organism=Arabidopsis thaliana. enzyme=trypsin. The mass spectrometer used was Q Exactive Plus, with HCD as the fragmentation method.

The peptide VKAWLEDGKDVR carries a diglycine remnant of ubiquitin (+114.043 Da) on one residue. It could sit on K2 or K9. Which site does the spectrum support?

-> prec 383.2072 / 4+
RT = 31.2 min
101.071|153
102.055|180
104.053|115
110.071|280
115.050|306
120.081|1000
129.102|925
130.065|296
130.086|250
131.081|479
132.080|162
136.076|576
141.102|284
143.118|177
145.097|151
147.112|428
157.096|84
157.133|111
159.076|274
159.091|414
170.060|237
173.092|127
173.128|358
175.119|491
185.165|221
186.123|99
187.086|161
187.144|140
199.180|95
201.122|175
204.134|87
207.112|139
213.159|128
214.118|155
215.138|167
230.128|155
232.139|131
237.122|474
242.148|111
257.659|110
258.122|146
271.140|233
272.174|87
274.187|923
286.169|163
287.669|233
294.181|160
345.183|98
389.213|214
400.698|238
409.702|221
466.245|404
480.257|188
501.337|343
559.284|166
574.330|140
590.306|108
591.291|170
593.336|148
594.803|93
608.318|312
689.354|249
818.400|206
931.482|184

Fits K2, not K9: y_5²⁺ at 287.669, y_8²⁺ at 466.245 and y_6 at 689.354. Site assignment: K2 (VK[+114.0429]AWLEDGKDVR).

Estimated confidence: 0.99
Peak assignments: 274.187: y_2; 175.119: y_1; 159.091: Imm-W; 466.245: y_8²⁺; 689.354: y_6; 400.698: y_7-H2O²⁺; 287.669: y_5²⁺; 409.702: y_7²⁺; 389.213: y_3; 818.400: y_7; 931.482: y_8; 102.055: Imm-E; 559.284: y_9²⁺; 574.330: y_5; 345.183: y_6²⁺; 594.803: y_10²⁺